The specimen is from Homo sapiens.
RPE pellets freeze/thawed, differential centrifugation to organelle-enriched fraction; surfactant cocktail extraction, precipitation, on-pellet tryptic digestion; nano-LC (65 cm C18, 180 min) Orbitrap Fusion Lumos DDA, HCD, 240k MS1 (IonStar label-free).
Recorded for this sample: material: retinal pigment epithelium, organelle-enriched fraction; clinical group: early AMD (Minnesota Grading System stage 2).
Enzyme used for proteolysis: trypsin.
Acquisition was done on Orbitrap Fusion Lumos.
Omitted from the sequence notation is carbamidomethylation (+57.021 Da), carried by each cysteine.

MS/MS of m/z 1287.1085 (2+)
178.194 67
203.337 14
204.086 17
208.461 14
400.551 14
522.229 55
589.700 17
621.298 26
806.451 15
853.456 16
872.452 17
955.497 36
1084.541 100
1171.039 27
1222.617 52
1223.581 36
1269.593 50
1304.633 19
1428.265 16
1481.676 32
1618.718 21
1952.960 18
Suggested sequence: RSYDVPPPPMEPDHPFYSNISK
Posterior probability: 0.60
Observed mass: 2572.202 Da
Marked peaks:
b4+	522.229
b11+	1269.593
y8+	955.497
b13+	1481.676
b5+	621.298
b14+	1618.718
y11+	1304.633
y17+	1952.960